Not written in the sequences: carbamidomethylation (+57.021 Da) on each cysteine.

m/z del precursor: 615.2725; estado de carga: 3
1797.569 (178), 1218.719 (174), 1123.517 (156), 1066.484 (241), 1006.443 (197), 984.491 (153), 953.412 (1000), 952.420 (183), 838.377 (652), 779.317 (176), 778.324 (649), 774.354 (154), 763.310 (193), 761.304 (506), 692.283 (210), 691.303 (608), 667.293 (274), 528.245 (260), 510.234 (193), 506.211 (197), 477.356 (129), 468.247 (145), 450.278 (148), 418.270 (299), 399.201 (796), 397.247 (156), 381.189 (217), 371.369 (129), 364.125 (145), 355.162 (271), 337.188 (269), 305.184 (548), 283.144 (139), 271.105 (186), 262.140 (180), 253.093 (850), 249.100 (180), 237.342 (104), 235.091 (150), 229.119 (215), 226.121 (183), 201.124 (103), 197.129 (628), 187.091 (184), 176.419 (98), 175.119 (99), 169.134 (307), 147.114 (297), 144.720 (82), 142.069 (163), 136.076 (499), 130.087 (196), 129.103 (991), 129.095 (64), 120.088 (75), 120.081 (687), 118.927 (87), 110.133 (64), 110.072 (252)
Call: KMMDSGQIDFYQ[Deamidated]HDK (prob. 0.99)
Mods: deamidation on Q12
Molecular formula: C79H118N20O27S2
Calculated mass: 1842.7917 Da
Precursor mass error: +2.2 ppm
Explained intensity: 60%
Bond coverage: 9 of 14
Organism: Homo sapiens
Order taken from the database: K1-D4, S5-Q7
Fragment ions:
ion	m/z
y7+	953.412
y1-H2O+	129.103
HD internal	253.093
y3+	399.201
imm. F	120.081
y6+	838.377
b7+	778.324
y5+	691.303
b7-NH3+	761.304
imm. Y	136.076
y1+	147.114
y4+	528.245
imm. H	110.072
y8+	1066.484
y3-H2O+	381.189
ID internal	229.119
b4+	506.211
b9+	1006.443
y1-NH3+	130.087
y4-H2O+	510.234
b3-H2O++	187.091
y2+	262.140
ID-CO internal	201.124

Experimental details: The biological material was derived from Homo sapiens. Digestion was done with trypsin. The fragmentation method was HCD.